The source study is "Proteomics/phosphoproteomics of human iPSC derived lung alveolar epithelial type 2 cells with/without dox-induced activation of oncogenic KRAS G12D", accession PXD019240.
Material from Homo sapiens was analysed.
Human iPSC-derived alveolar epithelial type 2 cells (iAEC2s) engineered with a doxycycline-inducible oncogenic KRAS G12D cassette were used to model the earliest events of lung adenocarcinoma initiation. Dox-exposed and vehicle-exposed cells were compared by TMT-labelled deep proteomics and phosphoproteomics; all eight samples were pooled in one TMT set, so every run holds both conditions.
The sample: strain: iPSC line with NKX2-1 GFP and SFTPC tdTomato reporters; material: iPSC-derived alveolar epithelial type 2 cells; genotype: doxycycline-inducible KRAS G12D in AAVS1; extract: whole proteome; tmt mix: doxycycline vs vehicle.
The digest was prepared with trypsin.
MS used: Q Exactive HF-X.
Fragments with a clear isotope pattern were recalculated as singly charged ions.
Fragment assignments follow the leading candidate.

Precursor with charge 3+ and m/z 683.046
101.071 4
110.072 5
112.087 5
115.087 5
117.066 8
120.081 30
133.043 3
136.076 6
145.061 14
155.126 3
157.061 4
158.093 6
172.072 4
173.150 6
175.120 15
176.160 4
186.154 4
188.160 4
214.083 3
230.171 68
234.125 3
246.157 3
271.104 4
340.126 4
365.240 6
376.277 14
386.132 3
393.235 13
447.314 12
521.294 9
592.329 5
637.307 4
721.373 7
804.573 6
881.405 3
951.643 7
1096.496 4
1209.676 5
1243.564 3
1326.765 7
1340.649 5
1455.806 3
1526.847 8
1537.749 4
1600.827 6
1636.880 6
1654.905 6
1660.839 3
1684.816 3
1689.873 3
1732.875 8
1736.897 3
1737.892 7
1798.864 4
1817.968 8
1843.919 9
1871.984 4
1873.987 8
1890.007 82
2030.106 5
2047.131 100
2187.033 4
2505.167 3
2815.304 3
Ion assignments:
- Q immonium, 101.071
- F immonium, 120.081
- C(cam) immonium, 133.043
- Y immonium, 136.076
- intact tag, 230.171
- a1, 365.240
- y1, 376.277
- b1, 393.235
- y2, 447.314
- b2, 521.294
- b3, 592.329
- b4, 721.373
- y3, 804.573
- b5, 881.405
- y4, 951.643
- b7, 1096.496
- b8, 1243.564
- y7, 1326.765
- y8, 1455.806
- y9, 1526.847
- b9, 1600.827
- y10-H2O, 1636.880
- y10, 1654.905
- precursor, 2047.131
Candidate peptides:
1. [TMT6plex]-YQAEC[Carbamidomethyl]SQFK[TMT6plex]AK[TMT6plex], 0.99
PTMs: a TMT 6/10/11-plex tag on the N-terminus, carbamidomethylation on C5, a TMT 6/10/11-plex tag on K9 and a TMT 6/10/11-plex tag on K11 | Elemental formula: C83[13C]12H150N19[15N]3O25S | Calculated mass: 2046.1177 Da | Matched intensity: 55% | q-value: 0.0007 | Source protein: Desmoplakin (DSP, P15924) | Position in protein: 1065-1075 | Protein's organism: Homo sapiens | Precursor neutral mass: 2046.116 Da | Order not shown by the fragments: S6-Q7